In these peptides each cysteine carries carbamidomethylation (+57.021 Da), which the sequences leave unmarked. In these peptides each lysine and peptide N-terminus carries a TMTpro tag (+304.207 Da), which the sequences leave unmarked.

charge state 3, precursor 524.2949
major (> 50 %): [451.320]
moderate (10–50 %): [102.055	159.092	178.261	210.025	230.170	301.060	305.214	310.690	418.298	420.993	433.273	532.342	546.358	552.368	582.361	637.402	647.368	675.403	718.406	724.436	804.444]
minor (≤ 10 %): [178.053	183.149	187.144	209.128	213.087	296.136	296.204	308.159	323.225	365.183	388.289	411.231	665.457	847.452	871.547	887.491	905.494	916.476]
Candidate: QVDAESWK [firm]
Mods: only the fixed ones; Molecular formula: C58[13C]14H113N13[15N]4O21; Mass error: -1.2 ppm; Explained intensity: 49%; Bond coverage: 7 of 7; Source protein: Threonine--tRNA ligase 1, cytoplasmic (Tars1, Q9D0R2)
Annotated peaks: 451.32 = y1 | 637.40 = y2 | 724.44 = y3 | 433.27 = b1 | 532.34 = b2 | 647.37 = b3 | 718.41 = b4 | 847.45 = b5 | 310.69 = y2-NH3^2 | 916.48 = b6-H2O | 102.06 = imm(E) | 159.09 = imm(W) | 305.21 = tag ion

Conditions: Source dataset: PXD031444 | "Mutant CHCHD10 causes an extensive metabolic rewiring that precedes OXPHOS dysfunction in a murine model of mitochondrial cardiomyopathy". The material is from Mus musculus. The study asks how mutant CHCHD10 drives metabolic rewiring and the mitochondrial integrated stress response in the heart before bioenergetic failure. Heart tissue from CHCHD10 knock-in mutant mice and wild-type controls was profiled by proteomics. Sample details: material: heart. Enzyme used for proteolysis: trypsin. MS/MS on Orbitrap Fusion Lumos, fragmentation by HCD.